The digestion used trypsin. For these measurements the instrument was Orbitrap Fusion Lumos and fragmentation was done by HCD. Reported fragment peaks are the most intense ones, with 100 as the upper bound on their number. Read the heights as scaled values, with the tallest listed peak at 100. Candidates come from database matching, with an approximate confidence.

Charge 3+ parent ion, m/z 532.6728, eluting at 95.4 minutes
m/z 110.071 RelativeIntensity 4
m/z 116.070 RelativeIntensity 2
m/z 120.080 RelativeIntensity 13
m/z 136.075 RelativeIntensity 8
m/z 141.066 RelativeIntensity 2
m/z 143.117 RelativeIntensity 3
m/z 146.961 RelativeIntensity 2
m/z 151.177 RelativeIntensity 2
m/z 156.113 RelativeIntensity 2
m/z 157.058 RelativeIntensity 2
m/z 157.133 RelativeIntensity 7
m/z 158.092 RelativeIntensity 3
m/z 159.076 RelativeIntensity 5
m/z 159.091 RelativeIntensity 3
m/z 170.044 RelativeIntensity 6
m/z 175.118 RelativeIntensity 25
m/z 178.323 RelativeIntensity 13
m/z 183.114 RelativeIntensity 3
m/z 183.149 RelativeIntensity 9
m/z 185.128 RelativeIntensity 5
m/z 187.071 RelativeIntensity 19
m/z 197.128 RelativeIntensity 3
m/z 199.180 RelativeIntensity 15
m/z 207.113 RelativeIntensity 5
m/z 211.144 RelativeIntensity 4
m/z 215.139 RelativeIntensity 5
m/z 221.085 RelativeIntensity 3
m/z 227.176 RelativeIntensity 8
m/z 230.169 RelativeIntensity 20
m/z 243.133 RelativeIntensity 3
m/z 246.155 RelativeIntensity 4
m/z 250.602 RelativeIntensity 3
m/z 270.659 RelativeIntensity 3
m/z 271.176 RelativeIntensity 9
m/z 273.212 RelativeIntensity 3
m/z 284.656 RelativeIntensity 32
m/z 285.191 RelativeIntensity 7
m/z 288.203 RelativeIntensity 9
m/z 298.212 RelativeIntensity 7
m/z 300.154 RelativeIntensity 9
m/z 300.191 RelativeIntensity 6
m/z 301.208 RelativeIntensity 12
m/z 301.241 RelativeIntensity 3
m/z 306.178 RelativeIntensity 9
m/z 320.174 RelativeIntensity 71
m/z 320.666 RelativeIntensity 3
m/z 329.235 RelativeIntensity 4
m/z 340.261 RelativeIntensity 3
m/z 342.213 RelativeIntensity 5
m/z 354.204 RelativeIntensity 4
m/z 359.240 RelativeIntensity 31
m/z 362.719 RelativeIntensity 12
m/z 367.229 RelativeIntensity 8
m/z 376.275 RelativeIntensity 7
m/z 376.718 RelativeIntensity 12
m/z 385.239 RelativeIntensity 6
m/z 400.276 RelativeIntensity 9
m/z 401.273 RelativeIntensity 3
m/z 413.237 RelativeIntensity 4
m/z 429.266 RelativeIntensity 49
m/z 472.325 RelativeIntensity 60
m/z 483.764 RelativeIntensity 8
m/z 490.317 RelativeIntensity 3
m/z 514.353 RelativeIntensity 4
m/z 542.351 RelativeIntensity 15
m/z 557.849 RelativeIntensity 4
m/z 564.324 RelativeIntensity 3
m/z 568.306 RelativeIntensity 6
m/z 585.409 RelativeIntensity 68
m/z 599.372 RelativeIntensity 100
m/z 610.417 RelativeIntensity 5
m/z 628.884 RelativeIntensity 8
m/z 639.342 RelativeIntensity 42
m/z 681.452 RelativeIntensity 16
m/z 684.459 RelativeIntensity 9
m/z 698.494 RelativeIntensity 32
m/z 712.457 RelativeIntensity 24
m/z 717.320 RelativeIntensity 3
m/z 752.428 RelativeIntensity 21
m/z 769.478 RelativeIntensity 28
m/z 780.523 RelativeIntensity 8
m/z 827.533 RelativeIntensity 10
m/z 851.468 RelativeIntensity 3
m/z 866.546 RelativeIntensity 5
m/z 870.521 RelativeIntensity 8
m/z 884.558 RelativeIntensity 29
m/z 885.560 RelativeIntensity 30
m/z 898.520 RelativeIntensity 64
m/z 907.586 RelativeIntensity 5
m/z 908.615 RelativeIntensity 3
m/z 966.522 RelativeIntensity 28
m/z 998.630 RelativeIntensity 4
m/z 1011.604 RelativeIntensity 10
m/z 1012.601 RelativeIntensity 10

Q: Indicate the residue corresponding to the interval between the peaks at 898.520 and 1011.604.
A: Difference 113.084, in line with leucine or isoleucine (L/I) (residue mass 113.084).

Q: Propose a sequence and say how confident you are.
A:
* [TMT6plex]-AQLGLGEIILAIR	99%

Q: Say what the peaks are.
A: 157.133 (internal LA-CO); 158.092 (y(1)-NH3); 159.076 (internal GE-CO); 175.118 (y(1)); 185.128 (internal LA); 187.071 (internal GE); 199.180 (internal II-CO); 215.139 (internal EI-CO); 227.176 (internal II); 230.169 (intact tag); 243.133 (internal EI); 271.176 (y(2)-NH3); 273.212 (a(1)); 288.203 (y(2)); 298.212 (internal ILA); 300.154 (internal LGE); 301.208 (b(1)); 340.261 (internal IIL); 342.213 (y(3)-NH3); 359.240 (y(3)); 401.273 (a(2)); 413.237 (internal LGEI); 429.266 (b(2)); 472.325 (y(4)); 490.317 (y(9)-H2O++); 514.353 (a(3)); 542.351 (b(3)); 585.409 (y(5)); 599.372 (b(4)); 684.459 (a(5)); 698.494 (y(6)); 712.457 (b(5)); 769.478 (b(6)); 827.533 (y(7)); 866.546 (y(8)-H2O); 870.521 (a(7)); 884.558 (y(8)); 885.560 (y(8) isotope); 898.520 (b(7)); 1011.604 (b(8)); 1012.601 (b(8) isotope)

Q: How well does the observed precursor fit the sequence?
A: The m/z should be 532.6730 in theory, so the error is -0.5 ppm.

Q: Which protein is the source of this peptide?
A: Tetratricopeptide repeat protein 33 (TTC33, Q6PID6), residues 136 to 148.

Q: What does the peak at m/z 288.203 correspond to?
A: m/z 288.203 is assigned as y(2), that is, the last 2 residues (IR), charge 1+.

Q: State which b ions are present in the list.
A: b1, b2, b3, b4, b5, b6, b7 and b8.